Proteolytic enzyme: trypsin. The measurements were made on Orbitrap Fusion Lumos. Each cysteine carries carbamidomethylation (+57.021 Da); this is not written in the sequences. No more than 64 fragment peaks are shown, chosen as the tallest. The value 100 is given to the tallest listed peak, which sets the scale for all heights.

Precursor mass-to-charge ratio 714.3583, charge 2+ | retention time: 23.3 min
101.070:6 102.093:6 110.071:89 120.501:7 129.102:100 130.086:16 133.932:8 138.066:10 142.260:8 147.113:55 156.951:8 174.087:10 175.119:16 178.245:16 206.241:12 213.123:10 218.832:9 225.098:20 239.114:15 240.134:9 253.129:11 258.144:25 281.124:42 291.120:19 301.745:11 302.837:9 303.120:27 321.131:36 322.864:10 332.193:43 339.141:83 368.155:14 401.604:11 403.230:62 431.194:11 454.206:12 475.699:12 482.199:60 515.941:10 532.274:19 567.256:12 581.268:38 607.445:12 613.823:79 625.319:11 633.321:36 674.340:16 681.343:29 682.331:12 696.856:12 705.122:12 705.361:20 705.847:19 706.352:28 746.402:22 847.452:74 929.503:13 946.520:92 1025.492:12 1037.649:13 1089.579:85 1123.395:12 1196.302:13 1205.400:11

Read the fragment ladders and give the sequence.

Precursor at m/z 714.3583 and 2+, hence neutral mass 1426.702 Da.

y ladder, read from the C-terminal end, beginning with water plus a proton (19.018):
y1 147.113: +128.095 = K
y3 332.193: +185.080 = a gap that may be A + N, or G + Q (this step gives no order)
y4 403.230: +71.037 = A
y5 532.274: +129.044 = E
y6 633.321: +101.047 = T
y7 746.402: +113.081 = L/I
y8 847.452: +101.050 = T
y9 946.520: +99.068 = V
y10 1089.579: +143.059 = E(+14.02)
Gap between the last y ion and the whole peptide (MH+): 338.13 = an unread stretch

b series, read from the N-terminus, beginning at a proton (1.007):
b? 339.141: +338.134 = an unread stretch
b? 482.199: +143.058 = E(+14.02)
b? 581.268: +99.069 = V
b? 1025.492: +444.224 = an unread stretch

Sequence with mass gaps: [gap 338.134]E[Methyl]VTLTEA[gap 185.080]K. Read L as L or I.

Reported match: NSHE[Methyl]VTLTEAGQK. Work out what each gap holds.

NSH accounts for the 338.134 gap (calc. 338.134).
GQ accounts for the 185.080 gap (calc. 185.080).
Peptide mass: 1426.705 Da (calculated).

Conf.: probable
Assigned peaks:
129.10	y1-H2O
946.52	y9
110.07	imm(H)
1089.58	y10
339.14	b3
613.82	y11^2
847.45	y8
403.23	y4
482.20	b4
147.11	y1
332.19	y3
281.12	int(HE[Methyl])
581.27	b5
633.32	y6
321.13	b3-H2O
706.35	precursor-NH3^2 M+1
258.14	y2-NH3
746.40	y7
225.10	int(SH)
705.36	precursor-H2O^2
532.27	y5
705.85	precursor-NH3^2
130.09	y1-NH3
368.16	int(SHE[Methyl])
454.21	a4
1025.49	b9
253.13	int(HE[Methyl]-CO)
174.09	a2
101.07	imm(Q)